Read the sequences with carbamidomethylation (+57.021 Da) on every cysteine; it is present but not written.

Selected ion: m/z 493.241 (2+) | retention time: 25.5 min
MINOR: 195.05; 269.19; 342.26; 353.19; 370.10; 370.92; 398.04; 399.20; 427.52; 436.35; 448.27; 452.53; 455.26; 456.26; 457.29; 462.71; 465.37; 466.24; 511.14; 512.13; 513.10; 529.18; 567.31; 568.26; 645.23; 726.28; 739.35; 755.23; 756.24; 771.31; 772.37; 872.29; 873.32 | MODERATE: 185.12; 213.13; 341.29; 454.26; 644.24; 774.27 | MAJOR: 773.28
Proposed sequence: LVEDMENK[Label:13C(6)15N(2)] - 99%
Elemental formula: C34[13C]6H68N8[15N]2O16S
Theoretical neutral mass: 984.4677 Da
Matched intensity: 65%
Backbone bonds with an ion: 6 of 7
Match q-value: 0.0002
Species: Homo sapiens
Precursor neutral mass: 984.467 Da
Ions assigned:
773.28,y6
774.27,y6 isotope
185.12,a2
644.24,y5
213.13,b2
512.13,y4-NH3
755.23,y6-H2O
511.14,y4-H2O
529.18,y4
872.29,y7
457.29,b4
398.04,y3
195.05,b2-H2O
873.32,y7 isotope
513.10,y4-NH3 isotope
645.23,y5 isotope
269.19,y2

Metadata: The sample was sourced from Homo sapiens. Recorded for this sample: strain: RPE-1; material: cell lysate; extract: GFP nanotrap immunoprecipitation; silac channels: GFP (light), GFP-SNX3 (medium), GFP-SNX12 (heavy). Enzyme used for proteolysis: trypsin. Tandem mass spectra were obtained on LTQ Orbitrap Velos by means of CID fragmentation. The fragment scans are low resolution (about ±0.5 m/z).